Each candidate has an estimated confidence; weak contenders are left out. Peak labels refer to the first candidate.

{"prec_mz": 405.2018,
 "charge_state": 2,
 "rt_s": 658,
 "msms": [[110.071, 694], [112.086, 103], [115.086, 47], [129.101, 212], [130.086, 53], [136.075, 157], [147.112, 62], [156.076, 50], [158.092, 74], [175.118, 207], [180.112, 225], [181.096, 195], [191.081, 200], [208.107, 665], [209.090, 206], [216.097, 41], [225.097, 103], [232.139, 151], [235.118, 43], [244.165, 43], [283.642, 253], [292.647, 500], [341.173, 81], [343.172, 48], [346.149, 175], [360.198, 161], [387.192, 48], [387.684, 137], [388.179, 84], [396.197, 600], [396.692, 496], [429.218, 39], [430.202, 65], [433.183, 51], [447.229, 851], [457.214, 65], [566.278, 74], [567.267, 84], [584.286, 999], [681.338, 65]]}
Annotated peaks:
ion	m/z
immonium H	110.071
immonium R-NH3	112.086
y(1)-NH3	158.092
y(1)	175.118
b(2)-H2O	208.107
b(2)-NH3	209.090
int(SQ)	216.097
int(HS)	225.097
y(2)	232.139
int(PH)	235.118
y(5)-H2O++	283.642
y(5)++	292.647
y(6)++	341.173
y(3)-NH3	343.172
b(3)-NH3	346.149
y(3)	360.198
parent-H2O++	396.197
parent-NH3++	396.692
y(4)-H2O	429.218
y(4)-NH3	430.202
b(4)-NH3	433.183
y(4)	447.229
y(5)-H2O	566.278
y(5)	584.286
y(6)	681.338
Suggested sequence: QPHSQGR
Match confidence: 99%
Not ruled out: none found
Molecular formula: C32H52N14O11 | Precursor error: -6.1 ppm | Share of listed intensity explained: 80% | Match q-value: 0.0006 | Measured neutral mass: 808.389 Da | Specificity: one end was not made by the enzyme | Residues whose order the peaks leave open: none

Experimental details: Protein digestion was performed with trypsin. Acquisition details: instrument Orbitrap Exploris 480, fragmentation HCD.